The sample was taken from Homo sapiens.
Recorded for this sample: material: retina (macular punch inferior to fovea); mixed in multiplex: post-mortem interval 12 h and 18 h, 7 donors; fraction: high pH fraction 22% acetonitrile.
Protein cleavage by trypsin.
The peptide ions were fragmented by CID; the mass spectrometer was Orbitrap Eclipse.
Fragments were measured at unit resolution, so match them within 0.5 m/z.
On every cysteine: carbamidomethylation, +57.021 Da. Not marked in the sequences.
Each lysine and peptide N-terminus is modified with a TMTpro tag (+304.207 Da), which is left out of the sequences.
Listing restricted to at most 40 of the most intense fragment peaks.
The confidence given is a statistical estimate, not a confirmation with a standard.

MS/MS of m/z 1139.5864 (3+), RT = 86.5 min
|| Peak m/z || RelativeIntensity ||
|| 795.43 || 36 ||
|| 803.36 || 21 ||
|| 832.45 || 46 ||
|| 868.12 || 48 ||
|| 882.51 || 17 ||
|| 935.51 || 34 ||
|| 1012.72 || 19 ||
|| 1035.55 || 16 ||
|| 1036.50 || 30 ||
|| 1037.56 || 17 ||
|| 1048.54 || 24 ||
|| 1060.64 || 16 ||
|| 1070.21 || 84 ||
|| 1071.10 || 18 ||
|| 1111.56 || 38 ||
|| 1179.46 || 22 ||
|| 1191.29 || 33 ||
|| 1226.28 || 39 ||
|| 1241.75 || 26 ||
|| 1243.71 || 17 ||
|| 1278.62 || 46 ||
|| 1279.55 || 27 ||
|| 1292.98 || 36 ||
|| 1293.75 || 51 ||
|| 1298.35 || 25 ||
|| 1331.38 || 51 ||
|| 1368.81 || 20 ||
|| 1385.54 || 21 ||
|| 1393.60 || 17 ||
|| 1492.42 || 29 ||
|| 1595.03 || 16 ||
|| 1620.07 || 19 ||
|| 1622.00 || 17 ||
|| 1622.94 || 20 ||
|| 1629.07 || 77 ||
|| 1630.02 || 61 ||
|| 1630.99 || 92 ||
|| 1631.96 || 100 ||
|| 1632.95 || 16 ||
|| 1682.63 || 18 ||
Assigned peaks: 803.36 b9(2+) | 832.45 b5 | 868.12 b10(2+) | 935.51 y8 | 1012.72 b12(2+) | 1036.50 y9 | 1037.56 y9 iso1 | 1060.64 b7 | 1070.21 b13(2+) | 1179.46 y17(2+) | 1191.29 b15(2+) | 1241.75 b16(2+) | 1243.71 y18(2+) | 1278.62 y11 | 1279.55 y11 iso1 | 1292.98 y19(2+) | 1385.54 b19(2+) | 1393.60 y12 | 1492.42 y23(2+) | 1622.00 b23(2+) | 1682.63 y14
Leading candidate: EGLLDVEKLECEDELTGTEISCLR, very strong
Theoretical neutral mass: 3415.7348 Da
Backbone bonds with an ion: 12 of 23
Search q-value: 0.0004
Protein: Guanylate cyclase soluble subunit beta-1 (GUCY1B1, Q02153)
Location: 282-305
Measured neutral mass: 3415.737 Da
Stretches of unproven order: G2-D5, K8-L9, C11-E12, E14-L15, G17-E19, I20-L23